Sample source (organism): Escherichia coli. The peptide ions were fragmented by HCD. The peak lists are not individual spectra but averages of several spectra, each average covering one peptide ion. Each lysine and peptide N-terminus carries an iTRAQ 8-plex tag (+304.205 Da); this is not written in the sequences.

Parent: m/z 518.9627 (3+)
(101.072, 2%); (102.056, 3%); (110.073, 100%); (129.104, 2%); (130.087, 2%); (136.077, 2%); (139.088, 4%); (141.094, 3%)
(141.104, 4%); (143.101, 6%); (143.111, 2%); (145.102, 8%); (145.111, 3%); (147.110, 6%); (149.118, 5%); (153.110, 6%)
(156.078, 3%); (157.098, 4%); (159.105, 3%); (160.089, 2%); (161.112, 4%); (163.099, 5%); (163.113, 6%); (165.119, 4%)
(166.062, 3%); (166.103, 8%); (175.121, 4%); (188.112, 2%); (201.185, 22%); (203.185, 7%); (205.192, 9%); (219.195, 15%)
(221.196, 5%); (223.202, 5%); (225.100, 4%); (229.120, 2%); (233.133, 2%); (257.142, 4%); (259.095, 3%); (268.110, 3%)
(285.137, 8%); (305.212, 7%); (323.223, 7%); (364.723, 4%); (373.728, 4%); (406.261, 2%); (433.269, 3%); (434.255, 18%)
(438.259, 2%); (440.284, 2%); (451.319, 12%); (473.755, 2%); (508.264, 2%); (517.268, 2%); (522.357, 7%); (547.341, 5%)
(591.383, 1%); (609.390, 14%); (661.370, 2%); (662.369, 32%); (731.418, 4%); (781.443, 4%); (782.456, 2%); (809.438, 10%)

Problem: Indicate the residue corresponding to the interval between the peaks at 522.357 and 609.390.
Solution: Peak-to-peak difference 87.033; matches serine (S), residue mass 87.032.

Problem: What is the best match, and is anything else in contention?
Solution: EIDFHSAK - secure

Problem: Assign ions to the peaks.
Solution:
- immonium E, 102.06
- immonium H, 110.07
- internal HS, 225.10
- internal ID, 229.12
- internal FH-CO, 257.14
- internal FH, 285.14
- cleaved tag, 305.21
- y4-H2O++, 364.72
- y4++, 373.73
- a1, 406.26
- b1, 434.26
- y5-H2O++, 438.26
- y1, 451.32
- b5++, 473.76
- b6-H2O++, 508.26
- b6++, 517.27
- y2, 522.36
- b2, 547.34
- y3-H2O, 591.38
- y3, 609.39
- b3, 662.37
- a4, 781.44
- a4 isotope, 782.46
- b4, 809.44

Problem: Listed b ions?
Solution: b1, b2, b3, b4, b5 and b6.

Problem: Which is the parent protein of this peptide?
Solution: Galactose/methyl galactoside import ATP-binding protein MglA (mglA, P0AAG8), residues 76 to 83.

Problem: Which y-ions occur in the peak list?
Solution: y1, y2, y3 and y4.